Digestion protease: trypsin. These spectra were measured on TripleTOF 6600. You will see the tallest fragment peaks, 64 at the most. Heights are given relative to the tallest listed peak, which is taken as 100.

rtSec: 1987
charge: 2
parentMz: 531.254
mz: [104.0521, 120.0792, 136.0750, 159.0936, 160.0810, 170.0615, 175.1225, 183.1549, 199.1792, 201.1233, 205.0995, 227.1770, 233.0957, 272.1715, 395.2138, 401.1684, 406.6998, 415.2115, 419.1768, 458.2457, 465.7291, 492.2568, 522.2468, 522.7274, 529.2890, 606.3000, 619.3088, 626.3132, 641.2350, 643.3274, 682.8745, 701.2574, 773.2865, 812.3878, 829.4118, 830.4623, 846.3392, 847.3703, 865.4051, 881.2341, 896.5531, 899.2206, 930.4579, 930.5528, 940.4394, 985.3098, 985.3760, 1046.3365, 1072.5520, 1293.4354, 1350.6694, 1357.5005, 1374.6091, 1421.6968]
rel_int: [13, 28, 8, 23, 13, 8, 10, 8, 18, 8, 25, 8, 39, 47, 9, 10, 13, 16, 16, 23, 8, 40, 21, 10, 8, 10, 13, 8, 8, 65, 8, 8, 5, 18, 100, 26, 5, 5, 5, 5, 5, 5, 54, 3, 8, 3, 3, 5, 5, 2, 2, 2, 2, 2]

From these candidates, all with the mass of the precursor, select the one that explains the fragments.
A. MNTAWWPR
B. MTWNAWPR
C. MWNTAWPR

Option: B; peptide: MTWNAWPR.

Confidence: 99%
Explained peaks: 829.4118 [y6], 643.3274 [y5], 930.4579 [y7], 272.1715 [y2], 233.0957 [b2], 205.0995 [a2], 159.0936 [immonium W], 458.2457 [y3], 522.2468 [parent-H2O^2+], 812.3878 [y6-NH3], 415.2115 [y6^2+], 419.1768 [b3], 104.0521 [immonium M], 406.6998 [y6-NH3^2+], 401.1684 [b3-H2O], 529.2890 [y4], 465.7291 [y7^2+], 626.3132 [y5-NH3]